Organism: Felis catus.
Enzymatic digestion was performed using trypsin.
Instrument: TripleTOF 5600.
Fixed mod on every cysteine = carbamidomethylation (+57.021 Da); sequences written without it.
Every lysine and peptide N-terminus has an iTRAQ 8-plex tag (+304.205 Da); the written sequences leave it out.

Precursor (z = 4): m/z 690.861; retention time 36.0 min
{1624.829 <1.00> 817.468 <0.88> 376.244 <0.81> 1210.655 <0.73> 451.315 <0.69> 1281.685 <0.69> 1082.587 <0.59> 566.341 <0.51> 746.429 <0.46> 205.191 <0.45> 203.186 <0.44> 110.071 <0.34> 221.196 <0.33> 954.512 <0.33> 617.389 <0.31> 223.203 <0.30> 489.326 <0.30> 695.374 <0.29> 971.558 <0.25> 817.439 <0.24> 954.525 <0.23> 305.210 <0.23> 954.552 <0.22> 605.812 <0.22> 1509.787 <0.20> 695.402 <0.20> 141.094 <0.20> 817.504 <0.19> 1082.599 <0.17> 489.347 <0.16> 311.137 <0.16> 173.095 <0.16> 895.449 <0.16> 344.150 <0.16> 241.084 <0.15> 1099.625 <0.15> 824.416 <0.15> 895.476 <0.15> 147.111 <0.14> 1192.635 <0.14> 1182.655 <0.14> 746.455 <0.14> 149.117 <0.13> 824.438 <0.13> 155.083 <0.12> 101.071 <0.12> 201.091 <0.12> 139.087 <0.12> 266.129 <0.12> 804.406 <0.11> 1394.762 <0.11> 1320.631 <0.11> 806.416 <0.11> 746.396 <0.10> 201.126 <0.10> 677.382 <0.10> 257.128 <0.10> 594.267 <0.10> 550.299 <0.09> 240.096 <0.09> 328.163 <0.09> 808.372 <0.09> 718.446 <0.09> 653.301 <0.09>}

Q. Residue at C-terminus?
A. Lysine (K)

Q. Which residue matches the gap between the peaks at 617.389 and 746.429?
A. That is a gap of 129.040, so it matches glutamate (E) (residue mass 129.043).

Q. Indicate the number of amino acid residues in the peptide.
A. 19 amino acid residues.

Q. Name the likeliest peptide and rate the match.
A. ALQEAHQQALDDLQAEEDK
Estimated probability: 0.99

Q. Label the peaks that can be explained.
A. 101.071 imm Q, 110.071 imm H, 305.210 tag ion, 328.163 int QQA, 376.244 b(1), 451.315 y(1), 489.326 b(2), 566.341 y(2), 617.389 b(3), 677.382 y(3)-H2O, 695.374 y(3), 746.396 b(11)-H2O^2, 746.429 b(4), 804.406 b(12)-NH3^2, 806.416 y(4)-H2O, 817.468 b(5), 824.438 y(4), 895.449 y(13)-NH3^2, 895.476 y(5), 954.525 b(6), 1082.587 b(7), 1182.655 a(8), 1192.635 b(8)-H2O, 1210.655 b(8), 1281.685 b(9), 1394.762 b(10), 1509.787 b(11), 1624.829 b(12)

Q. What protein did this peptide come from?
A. Myosin-7 (MYH7, A0ABI7YM36), residues 998 to 1016.

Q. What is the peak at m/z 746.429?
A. m/z 746.429 is identified as b(4), representing the first 4 residues (ALQE), charge 1+.

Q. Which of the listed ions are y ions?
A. y1, y2, y3, y4 and y5.